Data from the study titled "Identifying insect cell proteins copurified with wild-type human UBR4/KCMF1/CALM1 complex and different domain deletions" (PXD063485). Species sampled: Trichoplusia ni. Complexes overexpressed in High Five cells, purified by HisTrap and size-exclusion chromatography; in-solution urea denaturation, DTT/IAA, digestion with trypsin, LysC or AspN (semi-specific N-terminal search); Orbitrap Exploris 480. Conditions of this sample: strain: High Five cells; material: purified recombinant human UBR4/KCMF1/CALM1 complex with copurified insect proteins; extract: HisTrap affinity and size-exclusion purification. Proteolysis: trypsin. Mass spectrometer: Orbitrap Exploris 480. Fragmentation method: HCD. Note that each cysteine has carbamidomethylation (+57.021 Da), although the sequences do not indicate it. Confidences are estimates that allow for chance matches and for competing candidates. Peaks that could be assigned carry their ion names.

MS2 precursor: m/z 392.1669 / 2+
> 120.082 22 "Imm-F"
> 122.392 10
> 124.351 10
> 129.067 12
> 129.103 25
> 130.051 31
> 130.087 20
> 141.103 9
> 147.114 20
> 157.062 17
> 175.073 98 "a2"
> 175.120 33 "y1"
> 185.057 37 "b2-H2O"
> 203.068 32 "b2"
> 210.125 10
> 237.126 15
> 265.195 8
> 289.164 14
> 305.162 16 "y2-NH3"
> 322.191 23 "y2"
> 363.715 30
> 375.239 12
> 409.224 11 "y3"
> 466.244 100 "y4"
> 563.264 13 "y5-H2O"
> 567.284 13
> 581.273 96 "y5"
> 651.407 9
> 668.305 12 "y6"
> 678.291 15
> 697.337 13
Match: DSDGSFR
Conf.: very strong
PTMs: none
Calculated mass: 782.3195 Da
Precursor error: -0.3 ppm
Matched intensity: 63%
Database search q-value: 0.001
Source protein: Reticulocalbin-3 (LOC113501104, A0A7E5WB83)
Species: Trichoplusia ni